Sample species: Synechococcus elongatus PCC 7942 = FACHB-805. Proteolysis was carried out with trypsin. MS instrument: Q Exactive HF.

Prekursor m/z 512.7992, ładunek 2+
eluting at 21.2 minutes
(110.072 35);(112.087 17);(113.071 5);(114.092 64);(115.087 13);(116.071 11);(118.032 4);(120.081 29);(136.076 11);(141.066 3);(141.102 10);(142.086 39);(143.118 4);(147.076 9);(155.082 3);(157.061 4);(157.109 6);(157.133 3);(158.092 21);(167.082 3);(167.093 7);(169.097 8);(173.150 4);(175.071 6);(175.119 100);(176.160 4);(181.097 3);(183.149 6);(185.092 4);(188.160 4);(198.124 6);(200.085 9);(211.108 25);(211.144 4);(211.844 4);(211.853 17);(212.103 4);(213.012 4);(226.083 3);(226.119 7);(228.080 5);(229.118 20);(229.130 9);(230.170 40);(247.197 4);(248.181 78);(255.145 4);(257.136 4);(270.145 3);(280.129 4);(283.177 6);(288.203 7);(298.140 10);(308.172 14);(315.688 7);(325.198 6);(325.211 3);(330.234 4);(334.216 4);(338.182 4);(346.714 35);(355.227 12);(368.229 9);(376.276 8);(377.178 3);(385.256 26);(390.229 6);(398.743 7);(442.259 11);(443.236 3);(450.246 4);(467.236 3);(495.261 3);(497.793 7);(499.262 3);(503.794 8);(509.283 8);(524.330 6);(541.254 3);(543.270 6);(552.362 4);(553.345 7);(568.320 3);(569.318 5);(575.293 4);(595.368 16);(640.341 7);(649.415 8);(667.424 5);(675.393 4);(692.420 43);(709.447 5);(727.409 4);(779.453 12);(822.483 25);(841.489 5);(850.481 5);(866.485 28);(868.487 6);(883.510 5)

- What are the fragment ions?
  y1 175.119
a1 114.092
y6-NH3 692.420
b1 142.086
y6-NH3 2+ 346.714
y8-NH3 866.485
y3 385.256
b2-H2O 211.108
a8 822.483
y1-NH3 158.092
b2 229.118
R-NH3 immonium 112.087
y5-NH3 595.368
y7-NH3 779.453
y6 2+ 355.227
y8 2+ 442.259
b3-H2O 298.140
internal PA-CO 141.102
y3-NH3 368.229
internal SS-CO 147.076
internal PA 169.097
precursor-H2O 2+ 503.794
b6 640.341
y7 2+ 398.743
y2 288.203
internal PAR 325.198
internal SS 175.071
y1-H2O 157.109
y7-NH3 2+ 390.229
internal PI-CO 183.149
y4-NH3 524.330
y8 883.510
y6 709.447
b8 850.481
internal SP 185.092
internal PI 211.144
internal SS-H2O 157.061
internal SP-H2O 167.082

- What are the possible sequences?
  * [Acetyl]-VSSPARPIR (very strong)

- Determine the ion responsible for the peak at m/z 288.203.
  m/z 288.203 is labelled y2, which refers to the last 2 residues (IR), charge 1+.

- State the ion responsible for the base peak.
  At m/z 175.119: y1, corresponding to the last residue (R), charge 1+.